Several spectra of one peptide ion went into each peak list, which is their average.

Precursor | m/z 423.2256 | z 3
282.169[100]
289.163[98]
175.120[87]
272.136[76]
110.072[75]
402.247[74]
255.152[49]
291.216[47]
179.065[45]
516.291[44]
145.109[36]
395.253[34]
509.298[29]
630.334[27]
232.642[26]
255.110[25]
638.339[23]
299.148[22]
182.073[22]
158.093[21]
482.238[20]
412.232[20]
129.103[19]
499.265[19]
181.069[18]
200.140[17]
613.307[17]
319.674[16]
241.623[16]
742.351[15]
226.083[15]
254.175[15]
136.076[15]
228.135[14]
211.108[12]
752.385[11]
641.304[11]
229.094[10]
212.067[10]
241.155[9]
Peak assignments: 175.120 y1 +R, 289.163 y2 +N, 402.247 y3 +I, 516.291 y4 +N, 630.334 y5 +N, 282.169 b1 +(itraq4)-H, 395.253 b2 +I, 509.298 b3 +N, 255.152 b3^2+, 638.339 b4 +E, 319.674 b4^2+, 752.385 b5 +N, 158.093 y1-NH3, 272.136 y2-NH3, 499.265 y4-NH3, 613.307 y5-NH3, 742.351 y6-NH3, 254.175 a1, 200.140 internal IN-CO, 228.135 internal IN, 229.094 internal NN, 110.072 imm H, 145.109 whole tag
Shortlist:
* (itraq4)-HINENNINR	99%
Molecular formula: C49[13C]3H86N19[15N]O17
Bond coverage: 8 of 8

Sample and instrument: The sample comes from Plasmodium falciparum. Precursor fragmentation: HCD.